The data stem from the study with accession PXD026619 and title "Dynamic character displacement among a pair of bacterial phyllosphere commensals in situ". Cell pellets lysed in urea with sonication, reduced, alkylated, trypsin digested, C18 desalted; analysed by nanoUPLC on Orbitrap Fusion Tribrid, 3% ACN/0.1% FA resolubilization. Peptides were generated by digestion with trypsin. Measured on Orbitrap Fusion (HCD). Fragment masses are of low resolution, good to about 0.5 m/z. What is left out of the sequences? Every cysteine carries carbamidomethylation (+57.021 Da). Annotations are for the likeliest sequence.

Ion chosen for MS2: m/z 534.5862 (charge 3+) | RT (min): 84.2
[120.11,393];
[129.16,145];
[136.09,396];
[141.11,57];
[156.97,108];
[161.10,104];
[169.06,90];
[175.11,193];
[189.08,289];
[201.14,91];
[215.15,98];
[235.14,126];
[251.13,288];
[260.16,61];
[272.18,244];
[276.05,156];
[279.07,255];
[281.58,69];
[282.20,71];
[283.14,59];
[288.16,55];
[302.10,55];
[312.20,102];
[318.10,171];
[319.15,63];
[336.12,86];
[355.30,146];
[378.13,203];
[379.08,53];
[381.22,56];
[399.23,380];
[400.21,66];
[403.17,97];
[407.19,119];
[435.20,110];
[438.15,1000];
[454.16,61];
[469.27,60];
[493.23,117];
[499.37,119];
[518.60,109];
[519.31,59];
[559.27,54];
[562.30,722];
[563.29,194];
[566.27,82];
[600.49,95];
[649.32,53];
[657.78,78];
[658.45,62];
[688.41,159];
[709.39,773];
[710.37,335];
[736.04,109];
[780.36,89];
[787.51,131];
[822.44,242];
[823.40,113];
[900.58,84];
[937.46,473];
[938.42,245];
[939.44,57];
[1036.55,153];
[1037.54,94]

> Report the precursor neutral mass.
1600.737 Da, from (m/z − 1.00728) × 3.

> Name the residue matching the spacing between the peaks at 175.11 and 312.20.
The residue mass of histidine (H) is 137.06, which matches the gap of 137.09.

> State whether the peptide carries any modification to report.
No reportable modification.

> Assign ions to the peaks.
175.11 -> y1 +R; 312.20 -> y2 +H; 399.23 -> y3 +S; 562.30 -> y4 +Y; 281.58 -> y4²⁺; 709.39 -> y5 +F; 355.30 -> y5²⁺; 822.44 -> y6 +I; 937.46 -> y7 +D; 469.27 -> y7²⁺; 1036.55 -> y8 +V; 600.49 -> y9²⁺ +Y; 657.78 -> y10²⁺ +D; 736.04 -> y12²⁺ +GV; 189.08 -> b2 +MG; 288.16 -> b3 +V; 403.17 -> b4 +D; 566.27 -> b5 +Y; 780.36 -> b7 +VD; 381.22 -> y3-H2O; 438.15 -> b8-H2O²⁺; 161.10 -> a2; 260.16 -> a3; 120.11 -> F immonium; 136.09 -> Y immonium; 400.21 -> y3 13C; 563.29 -> y4 13C; 710.37 -> y5 13C; 823.40 -> y6 13C; 938.42 -> y7 13C; 1037.54 -> y8 13C

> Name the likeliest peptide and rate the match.
MGVDYVDIFYSHR
Confidence in the match: 99%

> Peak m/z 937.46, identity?
The ion y7 accounts for m/z 937.46: the last 7 residues (DIFYSHR), charge 1+.

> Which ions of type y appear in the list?
y1, y2, y3, y4, y5, y6, y7, y8, y9, y10 and y12.

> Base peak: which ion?
Ion b8-H2O²⁺ is the peak at m/z 438.15: the first 8 residues (MGVDYVDI), charge 2+ after loss of water.

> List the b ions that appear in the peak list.
b2, b3, b4, b5 and b7.